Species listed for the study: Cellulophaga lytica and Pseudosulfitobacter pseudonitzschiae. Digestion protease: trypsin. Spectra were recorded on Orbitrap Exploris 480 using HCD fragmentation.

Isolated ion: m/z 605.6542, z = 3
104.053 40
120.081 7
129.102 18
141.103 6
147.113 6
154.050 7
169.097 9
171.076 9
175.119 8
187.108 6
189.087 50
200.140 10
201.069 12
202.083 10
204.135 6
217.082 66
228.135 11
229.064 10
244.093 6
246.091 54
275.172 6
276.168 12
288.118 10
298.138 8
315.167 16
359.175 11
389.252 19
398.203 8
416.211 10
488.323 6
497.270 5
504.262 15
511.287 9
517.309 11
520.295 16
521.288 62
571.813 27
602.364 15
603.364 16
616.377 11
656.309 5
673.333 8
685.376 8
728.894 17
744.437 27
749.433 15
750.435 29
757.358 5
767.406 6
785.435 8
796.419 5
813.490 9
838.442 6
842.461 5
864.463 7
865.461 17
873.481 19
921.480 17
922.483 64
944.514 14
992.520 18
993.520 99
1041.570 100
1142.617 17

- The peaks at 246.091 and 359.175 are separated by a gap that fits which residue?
  Gap of 113.084 observed, consistent with residue mass 113.084 for leucine or isoleucine (L/I).

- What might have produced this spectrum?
  MNLSNLTPAEGAVNKAGK (99%)

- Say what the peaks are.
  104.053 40 M immonium
120.081 7 n/a
129.102 18 y1-H2O
141.103 6 int(PA-CO)
147.113 6 y1
154.050 7 n/a
169.097 9 int(PA)
171.076 9 n/a
175.119 8 n/a
187.108 6 y2-NH3
189.087 50 n/a
200.140 10 int(KA)
201.069 12 n/a
202.083 10 int(SN)
204.135 6 y2
217.082 66 n/a
228.135 11 int(NL)
229.064 10 b2-NH3
244.093 6 n/a
246.091 54 b2
275.172 6 y3
276.168 12 n/a
288.118 10 n/a
298.138 8 int(PAE)
315.167 16 int(NLS)
359.175 11 b3
389.252 19 n/a
398.203 8 n/a
416.211 10 n/a
488.323 6 n/a
497.270 5 n/a
504.262 15 n/a
511.287 9 n/a
517.309 11 y5
520.295 16 n/a
521.288 62 y11^2
571.813 27 y12^2
602.364 15 n/a
603.364 16 n/a
616.377 11 y6
656.309 5 b6-NH3
673.333 8 b6
685.376 8 y14^2
728.894 17 y15^2
744.437 27 y8
749.433 15 n/a
750.435 29 n/a
757.358 5 b7-NH3
767.406 6 n/a
785.435 8 y16^2
796.419 5 n/a
813.490 9 n/a
838.442 6 n/a
842.461 5 y17^2
864.463 7 n/a
865.461 17 n/a
873.481 19 y9
921.480 17 n/a
922.483 64 n/a
944.514 14 y10
992.520 18 n/a
993.520 99 n/a
1041.570 100 y11
1142.617 17 y12
Likely interfering peptide: SEAGDFNVITR, charge 2, m/z 604.80; its peaks: 175.12 is y1 | 217.08 is b2 | 276.17 is y2 | 288.12 is b3 | 389.25 is y3 | 488.32 is y4 | 602.36 is y5 | 749.43 is y6 | 864.46 is y7 | 921.48 is y8 | 992.52 is y9